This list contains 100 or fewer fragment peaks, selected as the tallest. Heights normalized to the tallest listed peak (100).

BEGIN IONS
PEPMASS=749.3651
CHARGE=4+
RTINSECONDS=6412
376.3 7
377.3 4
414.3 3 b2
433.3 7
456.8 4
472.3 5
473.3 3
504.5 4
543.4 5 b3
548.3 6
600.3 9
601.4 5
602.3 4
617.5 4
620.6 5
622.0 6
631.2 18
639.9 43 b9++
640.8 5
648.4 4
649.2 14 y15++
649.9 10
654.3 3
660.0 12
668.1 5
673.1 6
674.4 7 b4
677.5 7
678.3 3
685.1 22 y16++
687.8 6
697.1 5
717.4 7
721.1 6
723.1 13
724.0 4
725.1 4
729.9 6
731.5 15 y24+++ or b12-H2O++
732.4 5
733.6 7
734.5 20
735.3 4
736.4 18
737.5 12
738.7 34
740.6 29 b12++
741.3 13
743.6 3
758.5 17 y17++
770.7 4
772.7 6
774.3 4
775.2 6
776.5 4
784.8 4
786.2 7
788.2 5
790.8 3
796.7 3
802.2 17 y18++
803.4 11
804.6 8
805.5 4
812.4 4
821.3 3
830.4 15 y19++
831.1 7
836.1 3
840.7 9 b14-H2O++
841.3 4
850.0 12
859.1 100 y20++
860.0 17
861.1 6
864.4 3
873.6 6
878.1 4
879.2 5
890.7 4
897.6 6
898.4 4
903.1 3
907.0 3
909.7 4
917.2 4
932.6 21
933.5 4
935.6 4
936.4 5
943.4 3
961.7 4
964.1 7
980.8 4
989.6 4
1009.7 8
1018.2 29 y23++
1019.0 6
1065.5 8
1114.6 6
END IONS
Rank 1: [+229.1629]-AIEMER[+0.9840]GNFGGSFAGSFGGAGGHAPGVAR 65%; alternatively [+229.1629]-AIEMERGN[+0.9840]FGGSFAGSFGGAGGHAPGVAR 30%
From protein: Heterogeneous nuclear ribonucleoprotein M (HNRNPM, P52272)
Location: 622-650
Species: Homo sapiens

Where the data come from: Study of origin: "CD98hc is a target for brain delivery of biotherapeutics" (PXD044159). Sample origin: Homo sapiens. Peptides were generated by digestion with trypsin. MS instrument: Orbitrap Fusion | fragmentation: CID. MS2 resolution: low (0.5 m/z tolerance).